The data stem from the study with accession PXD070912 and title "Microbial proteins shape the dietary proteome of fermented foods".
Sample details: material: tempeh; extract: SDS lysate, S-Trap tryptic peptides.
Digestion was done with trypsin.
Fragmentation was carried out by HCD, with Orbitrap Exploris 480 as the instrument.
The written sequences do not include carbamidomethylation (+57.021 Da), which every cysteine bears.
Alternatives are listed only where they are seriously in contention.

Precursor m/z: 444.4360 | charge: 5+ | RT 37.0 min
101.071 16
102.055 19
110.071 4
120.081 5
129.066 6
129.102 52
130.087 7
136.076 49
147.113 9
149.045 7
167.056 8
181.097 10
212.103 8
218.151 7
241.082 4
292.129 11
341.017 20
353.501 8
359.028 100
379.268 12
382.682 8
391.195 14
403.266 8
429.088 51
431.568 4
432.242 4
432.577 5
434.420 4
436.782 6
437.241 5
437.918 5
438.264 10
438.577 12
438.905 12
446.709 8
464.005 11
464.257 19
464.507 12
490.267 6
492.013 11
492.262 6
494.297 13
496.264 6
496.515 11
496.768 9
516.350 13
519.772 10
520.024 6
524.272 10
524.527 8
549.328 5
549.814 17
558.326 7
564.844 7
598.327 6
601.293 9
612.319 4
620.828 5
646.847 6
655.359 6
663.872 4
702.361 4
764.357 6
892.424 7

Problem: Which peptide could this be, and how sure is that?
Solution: YQTKGDAQPNQDDLKIGKAK
P(correct): 99%
Runners-up: nothing close

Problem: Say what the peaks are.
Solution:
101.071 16 imm Q
102.055 19 ?
110.071 4 ?
120.081 5 ?
129.066 6 ?
129.102 52 y1-H2O
130.087 7 y1-NH3
136.076 49 imm Y
147.113 9 y1
149.045 7 ?
167.056 8 ?
181.097 10 ?
212.103 8 ?
218.151 7 y2
241.082 4 ?
292.129 11 b2
341.017 20 ?
353.501 8 ?
359.028 100 ?
379.268 12 y7(2+)
382.682 8 b7(2+)
391.195 14 ?
403.266 8 y4
429.088 51 ?
431.568 4 ?
432.242 4 ?
432.577 5 ?
434.420 4 ?
436.782 6 y8(2+)
437.241 5 ?
437.918 5 ?
438.264 10 ?
438.577 12 ?
438.905 12 ?
446.709 8 b8(2+)
464.005 11 ?
464.257 19 ?
464.507 12 ?
490.267 6 ?
492.013 11 ?
492.262 6 ?
494.297 13 y9(2+)
496.264 6 ?
496.515 11 ?
496.768 9 ?
516.350 13 y5
519.772 10 ?
520.024 6 ?
524.272 10 ?
524.527 8 ?
549.328 5 ?
549.814 17 y10-NH3(2+)
558.326 7 y10(2+)
564.844 7 ?
598.327 6 ?
601.293 9 ?
612.319 4 ?
620.828 5 ?
646.847 6 ?
655.359 6 y12-NH3(2+)
663.872 4 y12(2+)
702.361 4 ?
764.357 6 b7
892.424 7 b8